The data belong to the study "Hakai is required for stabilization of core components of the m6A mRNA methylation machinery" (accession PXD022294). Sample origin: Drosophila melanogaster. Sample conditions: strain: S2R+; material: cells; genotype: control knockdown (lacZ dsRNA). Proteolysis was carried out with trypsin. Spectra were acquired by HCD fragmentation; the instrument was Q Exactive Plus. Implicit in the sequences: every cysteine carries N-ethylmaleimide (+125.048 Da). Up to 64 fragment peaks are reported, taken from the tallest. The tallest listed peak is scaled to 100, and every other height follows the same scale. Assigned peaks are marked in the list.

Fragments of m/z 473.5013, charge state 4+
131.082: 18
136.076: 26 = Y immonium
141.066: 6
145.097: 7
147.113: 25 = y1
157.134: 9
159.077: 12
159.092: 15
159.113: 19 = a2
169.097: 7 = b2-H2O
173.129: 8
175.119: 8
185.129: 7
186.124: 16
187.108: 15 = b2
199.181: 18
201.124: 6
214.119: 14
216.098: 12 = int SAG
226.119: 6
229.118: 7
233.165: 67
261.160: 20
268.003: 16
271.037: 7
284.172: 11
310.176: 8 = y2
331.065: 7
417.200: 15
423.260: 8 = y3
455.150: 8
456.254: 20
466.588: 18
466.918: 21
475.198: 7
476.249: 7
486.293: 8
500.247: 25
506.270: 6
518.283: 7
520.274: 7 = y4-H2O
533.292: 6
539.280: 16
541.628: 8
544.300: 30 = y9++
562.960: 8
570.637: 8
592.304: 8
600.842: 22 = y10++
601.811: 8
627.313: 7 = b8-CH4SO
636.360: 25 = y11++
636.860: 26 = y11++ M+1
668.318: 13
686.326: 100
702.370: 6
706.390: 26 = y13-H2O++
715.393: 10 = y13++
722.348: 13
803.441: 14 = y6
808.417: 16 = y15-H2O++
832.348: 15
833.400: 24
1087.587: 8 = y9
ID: VSAGM(ox)GTAIANVHKDIYK 99%
Modifications: oxidation on M5; Chemical formula: C82H135N23O26S; Precursor error: +4.8 ppm; Matched intensity: 32%; Cleavages seen: 9 of 17; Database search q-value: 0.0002